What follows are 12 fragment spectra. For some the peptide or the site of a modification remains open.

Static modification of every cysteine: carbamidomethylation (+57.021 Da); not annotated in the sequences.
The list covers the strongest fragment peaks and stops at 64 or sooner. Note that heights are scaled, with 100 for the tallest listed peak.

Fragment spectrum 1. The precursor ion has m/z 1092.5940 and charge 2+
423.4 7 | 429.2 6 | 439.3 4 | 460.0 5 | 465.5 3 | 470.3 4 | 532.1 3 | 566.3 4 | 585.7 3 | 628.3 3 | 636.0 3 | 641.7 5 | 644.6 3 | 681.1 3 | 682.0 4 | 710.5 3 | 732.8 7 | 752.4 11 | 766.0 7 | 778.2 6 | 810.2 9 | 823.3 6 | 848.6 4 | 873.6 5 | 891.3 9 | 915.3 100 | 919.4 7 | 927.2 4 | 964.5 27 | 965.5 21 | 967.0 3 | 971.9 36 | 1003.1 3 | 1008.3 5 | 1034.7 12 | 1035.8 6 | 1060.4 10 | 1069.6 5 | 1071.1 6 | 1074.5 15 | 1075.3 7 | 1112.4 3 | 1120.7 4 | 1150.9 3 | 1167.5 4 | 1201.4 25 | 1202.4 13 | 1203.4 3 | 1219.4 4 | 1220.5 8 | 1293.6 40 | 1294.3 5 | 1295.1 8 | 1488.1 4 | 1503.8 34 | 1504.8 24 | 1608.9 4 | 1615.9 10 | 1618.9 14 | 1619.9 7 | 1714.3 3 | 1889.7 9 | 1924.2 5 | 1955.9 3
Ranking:
#1 [Delta:H(2)C(2)]-SELPLDPLPVPTEEGNPLLK, 35%
Observed mass: 2183.173 Da
Peak assignments:
470.3,y4
681.1,b6
752.4,y7-H2O or y14++
778.2,b7
810.2,y15++
873.6,b8-H2O
891.3,b8
915.3,y17++
971.9,y18++
1069.6,b10-H2O
1293.6,y12
1503.8,y14
1504.8,y14 13C
1618.9,y15
1619.9,y15 13C

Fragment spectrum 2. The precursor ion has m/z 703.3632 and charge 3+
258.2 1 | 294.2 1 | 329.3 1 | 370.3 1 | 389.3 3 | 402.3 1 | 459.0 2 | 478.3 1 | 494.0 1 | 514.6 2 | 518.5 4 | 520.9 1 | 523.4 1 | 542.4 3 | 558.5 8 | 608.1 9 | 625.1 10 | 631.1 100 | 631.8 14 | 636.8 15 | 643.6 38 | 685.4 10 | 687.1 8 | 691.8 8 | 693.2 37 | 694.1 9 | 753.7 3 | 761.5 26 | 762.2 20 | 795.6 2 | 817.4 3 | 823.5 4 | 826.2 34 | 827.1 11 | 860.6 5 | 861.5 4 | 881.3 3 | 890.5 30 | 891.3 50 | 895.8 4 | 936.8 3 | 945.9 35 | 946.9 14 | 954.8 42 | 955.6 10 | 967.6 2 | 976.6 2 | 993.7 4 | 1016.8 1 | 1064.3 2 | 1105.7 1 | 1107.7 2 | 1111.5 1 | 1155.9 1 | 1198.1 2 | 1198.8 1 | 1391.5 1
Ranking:
#1 SLQEEHVAVAQLREEAE[Methyl]R, 85%
PTMs: methylation on E17
Formula: C88H146N28O32
Mass error: +0.9 ppm
Share of listed intensity explained: 44%
Bond coverage: 12 of 17
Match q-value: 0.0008
Protein's organism: Homo sapiens
Observed mass: 2107.068 Da
Peak assignments:
389.3,y3
518.5,y4
558.5,y9++
608.1,y10++
636.8,y16+++
643.6,y11++
693.2,y12++
761.5,y13++
823.5,b7
826.2,y14++
860.6,b15++
890.5,y15++
895.8,b16++
954.8,y16++
967.6,b17++
976.6,b9-NH3
993.7,b9

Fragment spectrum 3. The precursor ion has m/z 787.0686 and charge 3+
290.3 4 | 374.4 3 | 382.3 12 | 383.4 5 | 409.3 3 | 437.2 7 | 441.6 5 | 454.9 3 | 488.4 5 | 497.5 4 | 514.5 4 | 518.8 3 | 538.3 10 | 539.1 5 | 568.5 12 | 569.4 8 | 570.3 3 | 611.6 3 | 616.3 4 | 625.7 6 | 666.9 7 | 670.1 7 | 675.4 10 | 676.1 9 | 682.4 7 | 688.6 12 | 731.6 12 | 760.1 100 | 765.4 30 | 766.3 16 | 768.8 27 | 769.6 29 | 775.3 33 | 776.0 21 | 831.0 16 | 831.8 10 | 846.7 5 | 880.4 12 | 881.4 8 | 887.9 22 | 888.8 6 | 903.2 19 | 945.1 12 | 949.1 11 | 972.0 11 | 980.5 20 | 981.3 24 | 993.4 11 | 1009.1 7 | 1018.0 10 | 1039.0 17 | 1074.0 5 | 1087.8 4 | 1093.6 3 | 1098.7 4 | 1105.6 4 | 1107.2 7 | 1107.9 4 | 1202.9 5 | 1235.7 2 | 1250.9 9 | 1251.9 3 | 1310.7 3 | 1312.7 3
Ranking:
#1 QGVDADINGLRQVLDNLTM[Oxidation]E[Methyl]K, 90%
PTMs: oxidation on M19 and methylation on E20
Formula: C98H167N29O36S
Mass error: -0.4 ppm
Share of listed intensity explained: 29%
Bond coverage: 12 of 20
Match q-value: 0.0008
Protein's organism: Homo sapiens
Observed mass: 2358.184 Da
Peak assignments:
290.3,y2
437.2,y3
538.3,y4
688.6,y11++
731.6,b14-H2O++
765.4,y6
766.3,y6 13C
831.0,y14++
880.4,y7
881.4,y7 13C
887.9,y15++
945.1,y16++
972.0,y17-NH3++ or y17-H2O++
980.5,y17++
993.4,y8
1087.8,y19++

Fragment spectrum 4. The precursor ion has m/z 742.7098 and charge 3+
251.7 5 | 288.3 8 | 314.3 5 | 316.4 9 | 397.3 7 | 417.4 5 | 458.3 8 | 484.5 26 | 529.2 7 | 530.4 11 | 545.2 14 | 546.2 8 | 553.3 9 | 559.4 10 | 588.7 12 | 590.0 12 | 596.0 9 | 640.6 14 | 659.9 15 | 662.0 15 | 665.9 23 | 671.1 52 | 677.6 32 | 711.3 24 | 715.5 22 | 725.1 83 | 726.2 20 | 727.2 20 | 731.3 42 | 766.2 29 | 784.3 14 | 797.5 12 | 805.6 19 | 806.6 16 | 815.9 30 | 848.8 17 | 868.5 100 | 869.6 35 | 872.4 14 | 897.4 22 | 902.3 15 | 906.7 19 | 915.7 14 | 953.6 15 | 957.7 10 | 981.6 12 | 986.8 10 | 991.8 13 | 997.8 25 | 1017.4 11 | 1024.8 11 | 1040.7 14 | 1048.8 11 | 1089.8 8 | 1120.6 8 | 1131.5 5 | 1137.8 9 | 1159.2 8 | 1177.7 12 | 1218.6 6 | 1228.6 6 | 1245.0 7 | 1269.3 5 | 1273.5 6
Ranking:
#1 SKELTTEIDNNIE[Methyl]QISSYK, 90%
PTMs: methylation on E13
Formula: C95H156N24O37
Mass error: +0.6 ppm
Share of listed intensity explained: 40%
Bond coverage: 12 of 18
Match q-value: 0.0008
Protein's organism: Homo sapiens
Observed mass: 2225.108 Da
Peak assignments:
397.3,y3
458.3,b4
671.1,b12-H2O++ or b12-NH3++
725.1,y6
726.2,y6 13C
784.3,y13++
815.9,b14++
868.5,y7
869.6,y7 13C
872.4,b15++
902.3,b8
915.7,b16++
981.6,y8
1017.4,b9
1040.7,b18++
1131.5,b10

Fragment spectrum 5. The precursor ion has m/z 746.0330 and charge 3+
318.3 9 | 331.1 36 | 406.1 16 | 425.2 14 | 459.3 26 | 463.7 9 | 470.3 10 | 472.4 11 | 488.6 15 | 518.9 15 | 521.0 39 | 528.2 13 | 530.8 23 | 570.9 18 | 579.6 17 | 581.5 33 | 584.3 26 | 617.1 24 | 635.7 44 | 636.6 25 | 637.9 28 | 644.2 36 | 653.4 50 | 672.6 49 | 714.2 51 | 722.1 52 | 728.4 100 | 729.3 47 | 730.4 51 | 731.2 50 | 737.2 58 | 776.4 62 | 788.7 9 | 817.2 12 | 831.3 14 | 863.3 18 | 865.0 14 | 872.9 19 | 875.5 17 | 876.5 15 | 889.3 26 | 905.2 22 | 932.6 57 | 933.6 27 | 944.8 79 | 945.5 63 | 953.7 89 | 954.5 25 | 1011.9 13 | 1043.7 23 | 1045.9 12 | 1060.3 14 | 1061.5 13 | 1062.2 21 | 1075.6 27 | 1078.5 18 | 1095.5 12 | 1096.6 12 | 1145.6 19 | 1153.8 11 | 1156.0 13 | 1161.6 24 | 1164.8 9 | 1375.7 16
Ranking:
#1 VNW[Trp->Kynurenin]KADGNSVTQGVDTTQPSK, 55%
Observed mass: 2235.077 Da
Peak assignments:
331.1,y3
459.3,y4
530.8,y10++
581.5,y11++
722.1,b14-H2O++
776.4,y7
788.7,b15++
875.5,y8
889.3,b8 or b17++
932.6,y9
933.6,y9 13C
953.7,b18++
1011.9,y19++
1045.9,b20++
1075.6,b10
1161.6,y11

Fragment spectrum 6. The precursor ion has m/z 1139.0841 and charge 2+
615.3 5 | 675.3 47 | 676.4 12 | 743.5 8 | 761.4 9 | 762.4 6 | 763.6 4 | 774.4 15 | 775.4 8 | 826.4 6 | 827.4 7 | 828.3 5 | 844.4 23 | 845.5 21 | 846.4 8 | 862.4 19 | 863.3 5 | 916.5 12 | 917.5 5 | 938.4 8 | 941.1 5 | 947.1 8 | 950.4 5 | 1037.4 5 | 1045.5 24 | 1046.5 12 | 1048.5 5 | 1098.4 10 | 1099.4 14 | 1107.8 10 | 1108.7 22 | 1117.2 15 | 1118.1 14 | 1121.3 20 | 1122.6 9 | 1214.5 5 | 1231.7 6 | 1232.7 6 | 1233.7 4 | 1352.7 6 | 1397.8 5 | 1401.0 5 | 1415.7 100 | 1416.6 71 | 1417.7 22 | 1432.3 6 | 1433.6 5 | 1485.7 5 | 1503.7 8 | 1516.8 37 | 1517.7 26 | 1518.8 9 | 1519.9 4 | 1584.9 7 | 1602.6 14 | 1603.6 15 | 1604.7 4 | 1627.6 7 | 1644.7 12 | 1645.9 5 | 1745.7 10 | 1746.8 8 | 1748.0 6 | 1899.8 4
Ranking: no peptide assigned
Observed mass: 2276.154 Da

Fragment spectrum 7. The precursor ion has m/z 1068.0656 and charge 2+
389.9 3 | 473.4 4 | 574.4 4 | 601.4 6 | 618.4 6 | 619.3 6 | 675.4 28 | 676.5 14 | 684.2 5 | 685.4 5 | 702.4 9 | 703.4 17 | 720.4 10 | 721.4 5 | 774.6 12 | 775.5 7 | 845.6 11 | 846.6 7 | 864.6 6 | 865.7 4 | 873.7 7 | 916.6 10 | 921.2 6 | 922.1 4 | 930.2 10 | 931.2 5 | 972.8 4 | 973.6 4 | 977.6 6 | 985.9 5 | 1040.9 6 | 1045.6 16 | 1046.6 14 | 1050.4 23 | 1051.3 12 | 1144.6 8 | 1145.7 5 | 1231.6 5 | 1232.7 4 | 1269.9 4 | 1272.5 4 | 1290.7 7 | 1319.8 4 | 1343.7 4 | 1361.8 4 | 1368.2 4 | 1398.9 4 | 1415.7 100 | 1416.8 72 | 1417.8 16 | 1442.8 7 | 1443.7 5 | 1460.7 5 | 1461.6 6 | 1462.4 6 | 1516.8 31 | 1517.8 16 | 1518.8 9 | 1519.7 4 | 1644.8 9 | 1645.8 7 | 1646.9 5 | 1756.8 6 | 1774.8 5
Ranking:
#1 FELTQTPSSVEAAVGGTVTIK, 99%
PTMs: none
Formula: C94H155N23O33
Mass error: +0.4 ppm
Share of listed intensity explained: 70%
Bond coverage: 14 of 20
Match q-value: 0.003
Observed mass: 2134.117 Da
Peak assignments:
473.4,b4-H2O
618.4,y6
675.4,y7
676.5,y7 13C
702.4,b6-H2O
703.4,b6-NH3
720.4,b6
721.4,b6 13C
774.6,y8
775.5,y8 13C
845.6,y9
846.6,y9 13C
873.7,y18++
916.6,y10
930.2,y19++
973.6,b9-H2O
1045.6,y11
1144.6,y12
1145.7,y12 13C
1231.6,y13
1232.7,y13 13C
1272.5,b12-H2O
1290.7,b12
1343.7,b13-H2O
1361.8,b13
1398.9,y15-NH3
1415.7,y15
1416.8,y15 13C
1442.8,b14-H2O
1460.7,b14
1516.8,y16
1644.8,y17
1645.8,y17 13C
1756.8,b18-H2O
1774.8,b18

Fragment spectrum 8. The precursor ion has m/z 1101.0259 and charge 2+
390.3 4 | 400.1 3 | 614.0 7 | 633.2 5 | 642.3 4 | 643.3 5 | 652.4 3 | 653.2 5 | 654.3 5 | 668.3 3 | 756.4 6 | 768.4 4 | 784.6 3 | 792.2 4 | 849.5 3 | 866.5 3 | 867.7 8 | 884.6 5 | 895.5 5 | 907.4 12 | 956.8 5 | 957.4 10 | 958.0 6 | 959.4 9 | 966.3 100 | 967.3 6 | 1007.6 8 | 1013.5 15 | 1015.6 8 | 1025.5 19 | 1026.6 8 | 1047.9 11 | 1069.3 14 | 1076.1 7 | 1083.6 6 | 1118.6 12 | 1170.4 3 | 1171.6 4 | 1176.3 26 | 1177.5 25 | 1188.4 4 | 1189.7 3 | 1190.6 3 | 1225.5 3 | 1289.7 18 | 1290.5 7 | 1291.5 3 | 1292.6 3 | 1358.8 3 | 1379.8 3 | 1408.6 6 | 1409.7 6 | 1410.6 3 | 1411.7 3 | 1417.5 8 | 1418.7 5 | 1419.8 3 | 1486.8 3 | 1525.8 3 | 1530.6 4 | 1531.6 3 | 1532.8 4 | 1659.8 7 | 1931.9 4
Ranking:
#1 GNVPSSELQIYTW[Dioxidation]M[Oxidation]DATLK, 35%
Observed mass: 2200.037 Da
Peak assignments:
643.3,a7
653.2,b7-H2O
756.4,a8
784.6,b8
957.4,y16-H2O++ or y16-NH3++
966.3,y16++
1007.6,b10-H2O
1013.5,y8
1015.6,y17++
1025.5,b10
1026.6,b10 13C
1171.6,b11-NH3
1176.3,y9
1188.4,b11
1289.7,y10 or b12
1417.5,y11
1418.7,y11 13C
1530.6,y12
1531.6,y12 13C
1659.8,y13

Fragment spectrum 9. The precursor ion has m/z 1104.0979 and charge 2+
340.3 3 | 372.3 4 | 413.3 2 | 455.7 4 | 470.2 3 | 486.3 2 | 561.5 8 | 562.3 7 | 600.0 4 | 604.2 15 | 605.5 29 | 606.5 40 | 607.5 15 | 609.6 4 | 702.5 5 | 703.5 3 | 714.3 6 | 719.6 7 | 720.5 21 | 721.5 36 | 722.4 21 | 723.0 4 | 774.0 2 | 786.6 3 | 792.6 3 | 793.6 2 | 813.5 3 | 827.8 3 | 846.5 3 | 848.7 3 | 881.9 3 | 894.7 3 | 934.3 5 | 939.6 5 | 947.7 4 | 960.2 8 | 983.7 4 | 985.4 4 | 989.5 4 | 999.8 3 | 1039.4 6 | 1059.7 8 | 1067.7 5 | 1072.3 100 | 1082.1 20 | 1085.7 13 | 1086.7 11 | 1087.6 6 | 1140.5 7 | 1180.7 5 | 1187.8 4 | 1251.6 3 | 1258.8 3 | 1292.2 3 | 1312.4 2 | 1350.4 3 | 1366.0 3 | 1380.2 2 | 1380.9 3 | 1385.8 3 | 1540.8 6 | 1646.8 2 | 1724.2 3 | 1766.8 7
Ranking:
#1 LQLETEIEALKEE[Methyl]LLFM[Oxidation]K, 30%
#2 LQLETEIEALKE[Methyl]ELLFM[Oxidation]K, 5%
Too few site-determining ions to place the modification firmly.
Observed mass: 2206.181 Da
Peak assignments, taking the likeliest candidate:
714.3,b6
792.6,y6-H2O
983.7,y16++
1067.7,y8
1140.5,b10
1180.7,y9
1540.8,b13

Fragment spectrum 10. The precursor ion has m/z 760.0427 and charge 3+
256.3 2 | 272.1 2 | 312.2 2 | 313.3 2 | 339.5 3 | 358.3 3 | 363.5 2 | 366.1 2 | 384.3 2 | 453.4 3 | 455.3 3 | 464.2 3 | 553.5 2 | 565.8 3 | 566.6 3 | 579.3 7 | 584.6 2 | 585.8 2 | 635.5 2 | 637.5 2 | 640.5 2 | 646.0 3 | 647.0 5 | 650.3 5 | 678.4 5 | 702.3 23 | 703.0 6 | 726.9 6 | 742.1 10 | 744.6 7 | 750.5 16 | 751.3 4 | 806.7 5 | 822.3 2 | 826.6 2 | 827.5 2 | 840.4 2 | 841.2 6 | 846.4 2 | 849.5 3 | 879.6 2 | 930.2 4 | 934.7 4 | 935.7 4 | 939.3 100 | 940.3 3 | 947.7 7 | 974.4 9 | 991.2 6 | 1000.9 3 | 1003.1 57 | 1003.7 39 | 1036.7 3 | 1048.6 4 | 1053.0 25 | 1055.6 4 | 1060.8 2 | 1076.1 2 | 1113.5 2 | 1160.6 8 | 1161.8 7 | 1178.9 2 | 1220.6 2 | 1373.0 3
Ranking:
#1 SSVGAPVEVTHNFQVDFVW[Dioxidation]K, 70%
Observed mass: 2277.106 Da
Peak assignments:
455.3,b10-H2O++
702.3,y18+++
726.9,y11++
826.6,b9
841.2,y13++
939.3,y15++
974.4,y16++
1003.1,y17++
1053.0,y18++
1160.6,b12-H2O
1161.8,b12-H2O 13C

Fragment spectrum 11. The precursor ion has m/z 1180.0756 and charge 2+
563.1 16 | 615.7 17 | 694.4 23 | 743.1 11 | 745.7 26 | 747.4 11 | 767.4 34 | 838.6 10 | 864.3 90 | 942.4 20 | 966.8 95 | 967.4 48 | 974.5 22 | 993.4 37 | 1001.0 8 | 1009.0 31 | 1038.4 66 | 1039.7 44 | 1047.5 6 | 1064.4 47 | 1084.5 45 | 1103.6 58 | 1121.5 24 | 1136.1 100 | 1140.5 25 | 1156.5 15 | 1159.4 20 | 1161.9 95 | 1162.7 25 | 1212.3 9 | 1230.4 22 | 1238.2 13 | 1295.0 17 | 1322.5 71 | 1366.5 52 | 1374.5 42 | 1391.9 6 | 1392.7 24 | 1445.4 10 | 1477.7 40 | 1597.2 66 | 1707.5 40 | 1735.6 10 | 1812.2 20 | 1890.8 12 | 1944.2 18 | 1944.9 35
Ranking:
#1 [Delta:H(2)C(2)]-VSLQALEAEAEAGAETEAM[Oxidation]LQR, 90%
PTMs: an acetaldehyde adduct on the N-terminus and oxidation on M19
Mass error: -0.3 ppm
Share of listed intensity explained: 31%
Bond coverage: 9 of 21
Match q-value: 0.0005
Protein's organism: Homo sapiens
Observed mass: 2358.137 Da
Peak assignments:
563.1,y4
767.4,b7
838.6,b8
864.3,y7
967.4,b9
993.4,y8
1038.4,b10
1047.5,y9-NH3
1064.4,y9
1121.5,y10
1366.5,b14
1392.7,y13
1477.7,b15-H2O

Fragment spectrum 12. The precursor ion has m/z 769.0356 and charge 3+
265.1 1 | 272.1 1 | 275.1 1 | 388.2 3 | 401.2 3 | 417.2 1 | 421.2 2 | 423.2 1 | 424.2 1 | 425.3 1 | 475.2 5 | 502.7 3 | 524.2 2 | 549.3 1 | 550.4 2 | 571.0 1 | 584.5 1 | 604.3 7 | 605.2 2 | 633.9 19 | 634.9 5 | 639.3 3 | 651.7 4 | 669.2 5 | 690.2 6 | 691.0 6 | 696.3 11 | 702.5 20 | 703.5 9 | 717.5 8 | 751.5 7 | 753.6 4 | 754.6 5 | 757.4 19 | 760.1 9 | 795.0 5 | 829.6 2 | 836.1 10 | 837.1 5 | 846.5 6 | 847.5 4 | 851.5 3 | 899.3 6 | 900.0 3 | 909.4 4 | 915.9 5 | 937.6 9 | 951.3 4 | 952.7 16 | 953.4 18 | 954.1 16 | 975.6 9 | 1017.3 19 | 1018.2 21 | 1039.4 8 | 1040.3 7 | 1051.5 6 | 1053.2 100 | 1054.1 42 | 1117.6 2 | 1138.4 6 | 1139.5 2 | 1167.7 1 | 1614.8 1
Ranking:
#1 AEAESM[Oxidation]YQIKYEELQ[Deamidated]SLAGK, 99%
PTMs: oxidation on M6 and deamidation on Q15
Formula: C100H157N23O37S
Mass error: +0.8 ppm
Share of listed intensity explained: 54%
Bond coverage: 14 of 19
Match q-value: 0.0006
Protein's organism: Homo sapiens
Observed mass: 2304.085 Da
Peak assignments:
388.2,y4
401.2,b4
475.2,y5
604.3,y6
605.2,y6 13C
633.9,y11++
702.5,y18+++
717.5,y7
754.6,y13++
795.0,b13++
829.6,y8-NH3
836.1,y14++
846.5,y8
847.5,y8 13C
851.5,b14++
915.9,b15++
953.4,y16++
975.6,y9
1017.3,y17++
1039.4,b9
1040.3,b9 13C
1051.5,b18++
1053.2,y18++
1138.4,y10
1139.5,y10 13C
1167.7,b10

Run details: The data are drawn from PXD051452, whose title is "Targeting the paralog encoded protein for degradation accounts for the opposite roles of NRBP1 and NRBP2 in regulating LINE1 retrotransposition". Organism: Homo sapiens. The study asks how the paralogous pseudokinases NRBP1 and NRBP2 regulate LINE1 retrotransposition. Endogenous NRBP1/2 was immunoprecipitated from MCF-7 cells with an antibody recognising both proteins and compared with a normal rabbit IgG control, in three replicates, to define the interactome. The peptides result from digestion with trypsin. The fragment scans are low resolution (about ±0.5 m/z).